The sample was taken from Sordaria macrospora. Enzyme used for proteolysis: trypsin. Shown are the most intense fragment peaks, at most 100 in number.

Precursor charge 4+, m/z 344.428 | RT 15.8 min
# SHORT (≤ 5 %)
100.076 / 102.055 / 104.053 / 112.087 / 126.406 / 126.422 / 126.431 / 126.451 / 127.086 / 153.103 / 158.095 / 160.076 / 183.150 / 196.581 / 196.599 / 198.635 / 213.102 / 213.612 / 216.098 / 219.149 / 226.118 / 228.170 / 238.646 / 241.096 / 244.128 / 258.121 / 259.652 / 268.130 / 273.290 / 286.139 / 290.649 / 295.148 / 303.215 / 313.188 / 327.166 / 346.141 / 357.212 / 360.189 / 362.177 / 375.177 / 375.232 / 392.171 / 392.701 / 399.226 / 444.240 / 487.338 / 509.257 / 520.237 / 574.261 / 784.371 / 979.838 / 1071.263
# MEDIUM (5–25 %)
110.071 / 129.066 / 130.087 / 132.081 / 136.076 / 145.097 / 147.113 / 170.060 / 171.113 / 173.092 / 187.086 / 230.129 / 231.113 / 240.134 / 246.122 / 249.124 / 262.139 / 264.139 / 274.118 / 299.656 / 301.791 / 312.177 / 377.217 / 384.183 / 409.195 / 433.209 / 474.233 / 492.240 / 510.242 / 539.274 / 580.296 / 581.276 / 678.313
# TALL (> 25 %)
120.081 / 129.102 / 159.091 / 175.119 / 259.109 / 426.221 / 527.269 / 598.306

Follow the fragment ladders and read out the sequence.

The precursor m/z of 344.428 at charge 4+ translates to a neutral mass of 1373.683 Da.

y series | from C-terminus | start H2O + H+ (19.018):
y1 175.119: +156.101 = R
y2 312.177: +137.058 = H
y3 426.221: +114.044 = N
y4 527.269: +101.048 = T
y5 598.306: +71.037 = A
y6 784.371: +186.065 = W
Delta mass, final y ion to intact peptide (MH+): 590.32 = an unread stretch

From a start of one proton (1.007), the b ions read from the N-terminal end:
b2 228.170: +227.163 = perhaps K + V (order unknown)
b3 357.212: +129.042 = E

The complement of y 784.371 lies 234.11 from b 357.212: perhaps A + Y, or F + S, or H + P (order unknown)

So far the sequence reads [227.163]E[234.11]WATNHR, with masses in place of the unread parts.

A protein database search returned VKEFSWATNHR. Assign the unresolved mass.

VK weighs 227.163, for the gap of 227.163.
FS weighs 234.100, for the gap of 234.11.
The peptide's calculated mass is 1373.684 Da.

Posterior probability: 0.99
Assignments:
mz,ion
102.055,imm. E
110.071,imm. H
112.087,imm. R-NH3
120.081,imm. F
145.097,int AT-CO
158.095,y1-NH3
159.091,imm. W
173.092,int AT
175.119,y1
213.612,y3 2+
216.098,int TN
228.170,b2
230.129,int WA-CO
244.128,b4-NH3 2+
246.122,int SW-CO
258.121,int WA
264.139,y4 2+
274.118,int SW
290.649,y5-H2O 2+
295.148,y2-NH3
299.656,y5 2+
312.177,y2
357.212,b3
384.183,y6-NH3 2+
392.701,y6 2+
409.195,y3-NH3
426.221,y3
509.257,y4-H2O
510.242,y4-NH3
527.269,y4
574.261,y9 2+
580.296,y5-H2O
581.276,y5-NH3
598.306,y5
784.371,y6